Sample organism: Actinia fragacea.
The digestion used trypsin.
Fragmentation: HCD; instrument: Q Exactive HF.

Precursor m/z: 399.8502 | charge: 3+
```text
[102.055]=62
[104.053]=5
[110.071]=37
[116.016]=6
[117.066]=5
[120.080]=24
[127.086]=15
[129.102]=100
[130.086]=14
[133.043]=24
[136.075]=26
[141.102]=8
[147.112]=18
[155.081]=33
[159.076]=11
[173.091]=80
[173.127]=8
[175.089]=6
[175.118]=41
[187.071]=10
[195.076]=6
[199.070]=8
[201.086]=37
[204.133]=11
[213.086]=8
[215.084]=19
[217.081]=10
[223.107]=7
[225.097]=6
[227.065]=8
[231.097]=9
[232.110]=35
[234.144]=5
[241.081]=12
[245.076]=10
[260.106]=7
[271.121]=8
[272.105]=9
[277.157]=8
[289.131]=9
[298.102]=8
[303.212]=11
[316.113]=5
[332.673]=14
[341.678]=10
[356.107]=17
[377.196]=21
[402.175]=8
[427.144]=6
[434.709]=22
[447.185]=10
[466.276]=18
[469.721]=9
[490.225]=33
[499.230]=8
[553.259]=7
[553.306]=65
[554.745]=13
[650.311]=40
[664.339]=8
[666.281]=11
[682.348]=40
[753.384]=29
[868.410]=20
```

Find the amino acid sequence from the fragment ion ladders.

Precursor (3+) at m/z 399.8502: neutral mass 1196.529 Da.

y fragments, read from the C-terminus, starting with one water and one proton (19.018):
y1 175.118: +156.100 = R
y2 303.212: +128.094 = K
y3 466.276: +163.064 = Y
y4 553.306: +87.030 = S
y5 682.348: +129.042 = E
y6 753.384: +71.036 = A
y7 868.410: +115.026 = D
Subtracting the last y ion from MH+: 329.13 = a gap that this step does not resolve

These singly charged ions give only part of the sequence: [329.13 Da]DAESYKR.

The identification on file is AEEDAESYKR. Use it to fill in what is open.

AEE accounts for the 329.13 gap (calc. 329.122).
Whole peptide: calculated 1196.531 Da, measured 1196.529.

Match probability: 0.99
Fragment annotation:
* 102.055 = E immonium
* 136.075 = Y immonium
* 159.076 = int DA-CO
* 173.091 = a2
* 175.118 = y1
* 187.071 = int DA
* 199.070 = int ES-H2O
* 201.086 = b2
* 217.081 = int ES
* 227.065 = int ED-H2O
* 245.076 = int ED
* 277.157 = y4^2
* 298.102 = int EDA-H2O
* 303.212 = y2
* 316.113 = int EDA
* 332.673 = y5-H2O^2
* 341.678 = y5^2
* 377.196 = y6^2
* 427.144 = b4-H2O
* 434.709 = y7^2
* 466.276 = y3
* 490.225 = y8-H2O^2
* 499.230 = y8^2
* 553.306 = y4
* 554.745 = y9-H2O^2
* 664.339 = y5-H2O
* 682.348 = y5
* 753.384 = y6
* 868.410 = y7